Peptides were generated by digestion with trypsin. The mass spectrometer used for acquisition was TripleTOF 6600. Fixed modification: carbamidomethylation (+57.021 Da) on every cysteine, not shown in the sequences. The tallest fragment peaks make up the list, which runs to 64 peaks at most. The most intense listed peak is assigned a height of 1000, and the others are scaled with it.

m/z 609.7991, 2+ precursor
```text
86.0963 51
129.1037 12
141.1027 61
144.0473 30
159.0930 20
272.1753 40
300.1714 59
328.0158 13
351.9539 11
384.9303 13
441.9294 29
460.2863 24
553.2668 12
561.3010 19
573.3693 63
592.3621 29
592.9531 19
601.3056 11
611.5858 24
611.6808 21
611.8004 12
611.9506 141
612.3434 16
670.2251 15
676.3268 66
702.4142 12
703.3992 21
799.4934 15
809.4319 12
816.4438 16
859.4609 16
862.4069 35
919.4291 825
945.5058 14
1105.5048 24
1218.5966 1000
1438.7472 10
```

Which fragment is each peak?
imm. L/I (86.0963), y1-H2O (129.1037), imm. W (159.0930), a2 (272.1753), b2 (300.1714), y5 (561.3010), y6 (676.3268), y7 (862.4069), y8 (919.4291), y9 (1105.5048), p (1218.5966)

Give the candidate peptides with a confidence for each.
- LWGWDNTQAK | high, 99%

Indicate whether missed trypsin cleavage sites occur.
It has none.

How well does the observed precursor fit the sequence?
The deviation from the calculated m/z of 609.7987 is +0.6 ppm.